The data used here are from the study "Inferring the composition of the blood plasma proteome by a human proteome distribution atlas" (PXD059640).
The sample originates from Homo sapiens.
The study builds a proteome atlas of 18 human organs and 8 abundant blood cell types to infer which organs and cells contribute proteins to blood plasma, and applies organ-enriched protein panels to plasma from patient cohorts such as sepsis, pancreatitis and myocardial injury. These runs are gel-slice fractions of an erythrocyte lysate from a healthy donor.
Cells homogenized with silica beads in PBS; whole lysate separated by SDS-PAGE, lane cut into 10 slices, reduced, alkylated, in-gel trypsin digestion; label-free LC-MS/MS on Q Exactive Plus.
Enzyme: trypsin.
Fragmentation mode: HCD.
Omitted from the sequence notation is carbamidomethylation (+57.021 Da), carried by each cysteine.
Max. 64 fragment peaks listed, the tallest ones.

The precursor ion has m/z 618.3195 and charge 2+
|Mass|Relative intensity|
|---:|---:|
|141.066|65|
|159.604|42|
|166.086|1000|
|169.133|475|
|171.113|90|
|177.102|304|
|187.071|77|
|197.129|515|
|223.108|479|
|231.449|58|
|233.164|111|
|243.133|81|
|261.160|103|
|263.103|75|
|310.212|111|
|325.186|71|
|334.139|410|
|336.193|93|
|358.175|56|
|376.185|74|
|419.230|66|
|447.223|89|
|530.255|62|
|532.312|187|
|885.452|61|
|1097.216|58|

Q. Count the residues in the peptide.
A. A total of 11 residues.

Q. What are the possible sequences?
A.
#1 ADFLEQPVLGF (prob. 0.99)

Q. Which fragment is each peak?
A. 166.086 = y1, 223.108 = y2, 336.193 = y3, 532.312 = y5, 187.071 = b2, 334.139 = b3, 447.223 = b4, 419.230 = a4, 169.133 = PV-CO internal, 171.113 = LG internal, 197.129 = PV internal, 233.164 = FL-CO internal, 243.133 = LE internal, 261.160 = FL internal, 263.103 = DF internal, 310.212 = PVL internal, 325.186 = QPV internal, 376.185 = DFL internal

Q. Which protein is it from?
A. Band 3 anion transport protein (SLC4A1, P02730), residues 234 to 244.

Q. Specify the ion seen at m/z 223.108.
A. The peak at m/z 223.108 comes from y2, that is, the last 2 residues (GF), charge 1+.